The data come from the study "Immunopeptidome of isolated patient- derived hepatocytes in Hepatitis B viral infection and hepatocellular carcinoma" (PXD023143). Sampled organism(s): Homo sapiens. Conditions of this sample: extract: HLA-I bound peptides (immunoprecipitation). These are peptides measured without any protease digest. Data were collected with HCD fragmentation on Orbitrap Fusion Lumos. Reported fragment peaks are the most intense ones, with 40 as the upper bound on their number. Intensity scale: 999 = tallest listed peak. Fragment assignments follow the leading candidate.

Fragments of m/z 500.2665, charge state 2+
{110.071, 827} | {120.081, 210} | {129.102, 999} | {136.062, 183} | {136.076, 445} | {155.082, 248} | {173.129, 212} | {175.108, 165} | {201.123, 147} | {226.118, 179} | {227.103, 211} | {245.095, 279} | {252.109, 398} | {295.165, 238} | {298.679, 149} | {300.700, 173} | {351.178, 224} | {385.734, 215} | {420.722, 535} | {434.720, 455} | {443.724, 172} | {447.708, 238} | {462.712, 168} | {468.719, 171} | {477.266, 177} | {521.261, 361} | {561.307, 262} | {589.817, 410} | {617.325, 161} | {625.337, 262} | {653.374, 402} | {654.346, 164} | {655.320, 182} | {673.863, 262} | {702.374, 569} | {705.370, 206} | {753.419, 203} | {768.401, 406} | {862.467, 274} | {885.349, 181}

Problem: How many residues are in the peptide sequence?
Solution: 8 amino acid residues.

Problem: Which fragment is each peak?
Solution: {"295.165": "y(2) +YL", "521.261": "y(4) +PE", "862.467": "y(7) +NVK", "252.109": "b(2) +HN", "351.178": "b(3) +V", "705.370": "b(6) +KPE", "434.720": "b(7)++ +Y", "110.071": "immonium H", "136.076": "immonium Y"}

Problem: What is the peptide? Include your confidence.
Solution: {"HNVKPEYL": "secure"}